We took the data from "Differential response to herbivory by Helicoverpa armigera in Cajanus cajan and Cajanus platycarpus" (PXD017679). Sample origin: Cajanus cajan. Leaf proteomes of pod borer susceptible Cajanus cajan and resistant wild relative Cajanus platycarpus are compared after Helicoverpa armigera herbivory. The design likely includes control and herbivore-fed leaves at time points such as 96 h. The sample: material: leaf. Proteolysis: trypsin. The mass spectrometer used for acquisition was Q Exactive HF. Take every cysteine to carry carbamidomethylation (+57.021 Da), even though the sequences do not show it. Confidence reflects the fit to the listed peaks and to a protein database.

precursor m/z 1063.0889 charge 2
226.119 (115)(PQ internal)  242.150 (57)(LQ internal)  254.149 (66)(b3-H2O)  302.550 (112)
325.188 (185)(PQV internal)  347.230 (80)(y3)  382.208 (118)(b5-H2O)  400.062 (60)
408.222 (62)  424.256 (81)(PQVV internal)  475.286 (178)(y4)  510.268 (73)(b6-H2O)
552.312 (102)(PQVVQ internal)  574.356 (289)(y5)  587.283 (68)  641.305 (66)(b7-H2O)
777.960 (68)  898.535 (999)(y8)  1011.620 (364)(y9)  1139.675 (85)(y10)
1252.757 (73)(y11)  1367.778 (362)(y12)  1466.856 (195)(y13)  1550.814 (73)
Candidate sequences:
#1 GTLGAQMVDLQLPQVVQSLK: fairly confident
Error: +0.9 ppm | Bonds covered: 9 of 19 | Organism: Cajanus cajan | Precursor neutral mass: 2124.163 Da | Residues whose order the peaks leave open: G1-M7, P13-V15, S18-K20